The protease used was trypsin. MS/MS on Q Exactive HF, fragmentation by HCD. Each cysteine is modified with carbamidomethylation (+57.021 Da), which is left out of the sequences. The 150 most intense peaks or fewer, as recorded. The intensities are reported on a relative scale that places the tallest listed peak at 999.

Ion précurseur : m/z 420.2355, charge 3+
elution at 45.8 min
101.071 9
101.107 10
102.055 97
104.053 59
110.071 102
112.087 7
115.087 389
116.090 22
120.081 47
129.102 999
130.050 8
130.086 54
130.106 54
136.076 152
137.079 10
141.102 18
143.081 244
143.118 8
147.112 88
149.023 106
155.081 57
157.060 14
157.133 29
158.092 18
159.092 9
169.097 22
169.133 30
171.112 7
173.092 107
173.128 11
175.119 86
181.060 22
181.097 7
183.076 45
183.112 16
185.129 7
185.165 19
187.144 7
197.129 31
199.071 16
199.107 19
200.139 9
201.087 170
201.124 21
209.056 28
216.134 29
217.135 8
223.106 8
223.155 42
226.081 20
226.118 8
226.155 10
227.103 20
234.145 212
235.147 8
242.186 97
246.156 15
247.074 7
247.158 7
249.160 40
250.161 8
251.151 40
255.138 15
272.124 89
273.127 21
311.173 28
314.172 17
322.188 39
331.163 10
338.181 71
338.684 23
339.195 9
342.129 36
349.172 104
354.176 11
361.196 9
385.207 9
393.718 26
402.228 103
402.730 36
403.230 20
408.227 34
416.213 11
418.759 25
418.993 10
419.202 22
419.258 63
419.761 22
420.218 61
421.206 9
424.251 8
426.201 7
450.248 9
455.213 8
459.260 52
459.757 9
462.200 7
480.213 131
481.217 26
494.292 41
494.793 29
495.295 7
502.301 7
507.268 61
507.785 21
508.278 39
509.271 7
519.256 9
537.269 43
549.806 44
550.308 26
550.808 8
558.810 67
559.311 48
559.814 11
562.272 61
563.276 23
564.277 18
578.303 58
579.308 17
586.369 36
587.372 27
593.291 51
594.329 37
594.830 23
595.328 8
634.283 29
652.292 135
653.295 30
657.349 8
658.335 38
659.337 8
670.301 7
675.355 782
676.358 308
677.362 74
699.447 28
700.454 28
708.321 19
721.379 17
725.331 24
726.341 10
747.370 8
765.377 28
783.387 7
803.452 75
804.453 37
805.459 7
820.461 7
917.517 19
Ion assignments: y1+ = 175.12, y2+ = 322.19, y3+ = 450.25, y4+ = 507.27, y5+ = 578.30, y6+ = 675.36, y6++ = 338.18, y7+ = 803.45, y7++ = 402.23, y9++ = 494.29, y10++ = 558.81, y11++ = 594.33, b2+ = 143.08, b3+ = 272.12, y1-NH3+ = 158.09, y6-NH3+ = 658.34, y7-NH3++ = 393.72, y10-H2O++ = 549.81, a2+ = 115.09, internal PAG = 226.12, internal EAL = 314.17, internal PAGQ = 354.18, internal AEAL = 385.21, immonium Q = 101.07, immonium K = 101.11, immonium E = 102.06, immonium R-NH3 = 112.09, immonium F = 120.08, a2+ M+1 = 116.09, b3+ M+1 = 273.13, y6++ M+1 = 338.68, y7++ M+1 = 402.73, y7++ M+2 = 403.23, y9++ M+1 = 494.79, y9++ M+2 = 495.30, y10-H2O++ M+1 = 550.31, y10-H2O++ M+2 = 550.81, y10++ M+1 = 559.31, y10++ M+2 = 559.81, y5+ M+1 = 579.31, y11++ M+1 = 594.83, y11++ M+2 = 595.33, y6-NH3+ M+1 = 659.34, y6+ M+1 = 676.36, y6+ M+2 = 677.36, y7+ M+1 = 804.45, y7+ M+2 = 805.46
Peptide: AAEALKPAGQFR (near certain)
Chemical formula: C56H91N17O16 | Theoretical neutral mass: 1257.6830 Da | Explained intensity: 42% | Bonds covered: 10 of 11 | Neutral mass: 1257.685 Da | Residues the ladder does not order: A4-L5